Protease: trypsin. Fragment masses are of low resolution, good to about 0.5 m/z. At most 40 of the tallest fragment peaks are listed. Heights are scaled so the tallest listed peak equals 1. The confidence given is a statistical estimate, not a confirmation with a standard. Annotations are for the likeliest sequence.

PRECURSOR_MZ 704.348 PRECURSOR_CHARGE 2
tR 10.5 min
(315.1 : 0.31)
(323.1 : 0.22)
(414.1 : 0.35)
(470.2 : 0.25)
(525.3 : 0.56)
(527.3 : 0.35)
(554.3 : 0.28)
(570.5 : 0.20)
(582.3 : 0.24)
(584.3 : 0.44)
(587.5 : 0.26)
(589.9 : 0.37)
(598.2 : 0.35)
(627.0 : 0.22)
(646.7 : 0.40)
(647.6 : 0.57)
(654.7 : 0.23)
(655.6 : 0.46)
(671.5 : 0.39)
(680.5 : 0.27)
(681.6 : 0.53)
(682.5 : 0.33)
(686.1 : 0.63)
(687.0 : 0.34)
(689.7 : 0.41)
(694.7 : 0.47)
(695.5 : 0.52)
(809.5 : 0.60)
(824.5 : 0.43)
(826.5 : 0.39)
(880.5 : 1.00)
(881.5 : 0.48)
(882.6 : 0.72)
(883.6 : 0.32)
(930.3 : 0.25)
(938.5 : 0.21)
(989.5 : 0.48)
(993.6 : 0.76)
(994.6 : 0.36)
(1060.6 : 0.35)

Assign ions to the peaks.
  470.2 y4
  584.3 y5 +N
  826.5 y7 +EL
  989.5 y8 +Y
  1060.6 y9 +A
  587.5 y10++ +I
  582.3 b5
  824.5 b7 +EL
  938.5 b8 +N
  554.3 a5
  695.5 prec-H2O++

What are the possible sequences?
1. AYIAYELNSVQH, probability 99%